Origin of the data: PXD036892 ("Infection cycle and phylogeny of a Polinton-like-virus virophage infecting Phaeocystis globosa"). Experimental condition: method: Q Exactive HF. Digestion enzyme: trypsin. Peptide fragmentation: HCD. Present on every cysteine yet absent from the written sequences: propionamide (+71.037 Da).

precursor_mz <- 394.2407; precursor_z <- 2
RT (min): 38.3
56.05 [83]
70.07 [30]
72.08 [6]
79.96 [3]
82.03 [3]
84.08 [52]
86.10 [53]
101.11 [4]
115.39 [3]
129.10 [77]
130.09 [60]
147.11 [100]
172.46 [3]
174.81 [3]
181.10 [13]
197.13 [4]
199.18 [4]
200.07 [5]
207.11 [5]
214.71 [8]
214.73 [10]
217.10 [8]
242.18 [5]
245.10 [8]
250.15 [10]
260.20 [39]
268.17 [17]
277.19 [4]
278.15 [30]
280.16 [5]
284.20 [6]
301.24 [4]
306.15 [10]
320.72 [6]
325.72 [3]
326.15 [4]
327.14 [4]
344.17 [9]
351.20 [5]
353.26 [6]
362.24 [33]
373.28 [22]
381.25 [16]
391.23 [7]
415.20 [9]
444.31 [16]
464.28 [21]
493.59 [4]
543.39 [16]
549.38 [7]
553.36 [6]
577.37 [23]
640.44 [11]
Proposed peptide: M(ox)PVALLK (secure)
Modified residues: oxidation on M1; Formula: C36H66N8O9S; Intensity explained: 75%; Bond coverage: 6 of 6; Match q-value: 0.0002; Observed mass: 786.467 Da
Labelled peaks: 70.07 = imm(P), 72.08 = imm(V), 84.08 = imm(K-NH3), 86.10 = imm(L/I), 101.11 = imm(K), 129.10 = y1-H2O+, 130.09 = y1-NH3+, 147.11 = y1+, 181.10 = b2-CH4SO+, 197.13 = internal PV, 217.10 = a2+, 242.18 = y2-H2O+, 245.10 = b2+, 260.20 = y2+, 268.17 = internal PVA, 280.16 = b3-CH4SO+, 284.20 = internal VAL, 320.72 = y6++, 326.15 = b3-H2O+, 344.17 = b3+, 351.20 = b4-CH4SO+, 362.24 = parent-CH4SO++, 373.28 = y3+, 381.25 = internal PVAL, 415.20 = b4+, 444.31 = y4+, 464.28 = b5-CH4SO+, 543.39 = y5+, 577.37 = b6-CH4SO+, 640.44 = y6+